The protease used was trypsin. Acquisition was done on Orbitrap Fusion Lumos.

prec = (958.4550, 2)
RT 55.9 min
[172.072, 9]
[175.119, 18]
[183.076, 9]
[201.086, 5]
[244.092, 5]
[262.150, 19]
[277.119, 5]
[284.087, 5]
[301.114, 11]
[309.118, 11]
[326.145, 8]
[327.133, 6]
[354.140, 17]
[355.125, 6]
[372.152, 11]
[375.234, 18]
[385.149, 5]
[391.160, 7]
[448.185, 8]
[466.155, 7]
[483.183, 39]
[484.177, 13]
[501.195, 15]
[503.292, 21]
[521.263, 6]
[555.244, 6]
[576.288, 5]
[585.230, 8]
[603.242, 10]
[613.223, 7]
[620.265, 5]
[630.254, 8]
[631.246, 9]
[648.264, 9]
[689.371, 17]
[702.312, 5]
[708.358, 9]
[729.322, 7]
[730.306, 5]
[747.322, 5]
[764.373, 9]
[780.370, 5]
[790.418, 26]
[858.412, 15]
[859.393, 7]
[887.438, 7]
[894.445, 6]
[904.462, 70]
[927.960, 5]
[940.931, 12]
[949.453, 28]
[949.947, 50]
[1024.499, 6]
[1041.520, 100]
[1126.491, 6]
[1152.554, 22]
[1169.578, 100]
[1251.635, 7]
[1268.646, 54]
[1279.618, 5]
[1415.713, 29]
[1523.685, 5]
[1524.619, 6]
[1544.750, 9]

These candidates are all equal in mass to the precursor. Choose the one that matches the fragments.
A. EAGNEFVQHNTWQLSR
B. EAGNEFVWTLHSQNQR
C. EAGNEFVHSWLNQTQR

A

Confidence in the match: 99%
Fragment matches: 172.072 = int(GN); 175.119 = y1+; 183.076 = b2-H2O+; 201.086 = b2+; 244.092 = int(NE); 262.150 = y2+; 277.119 = int(EF); 301.114 = int(GNE); 354.140 = b4-H2O+; 355.125 = b4-NH3+; 372.152 = b4+; 375.234 = y3+; 391.160 = int(NEF); 483.183 = b5-H2O+; 501.195 = b5+; 503.292 = y4+; 521.263 = y8++; 576.288 = y9-H2O++; 620.265 = a6+; 630.254 = b6-H2O+; 648.264 = b6+; 689.371 = y5+; 708.358 = y11++; 729.322 = b7-H2O+; 730.306 = b7-NH3+; 747.322 = b7+; 764.373 = y12-NH3++; 790.418 = y6+; 858.412 = y14++; 887.438 = y7-NH3+; 904.462 = y7+; 949.453 = parent-H2O++; 949.947 = parent-NH3++; 1024.499 = y8-NH3+; 1041.520 = y8+; 1126.491 = b10+; 1152.554 = y9-NH3+; 1169.578 = y9+; 1268.646 = y10+; 1415.713 = y11+; 1544.750 = y12+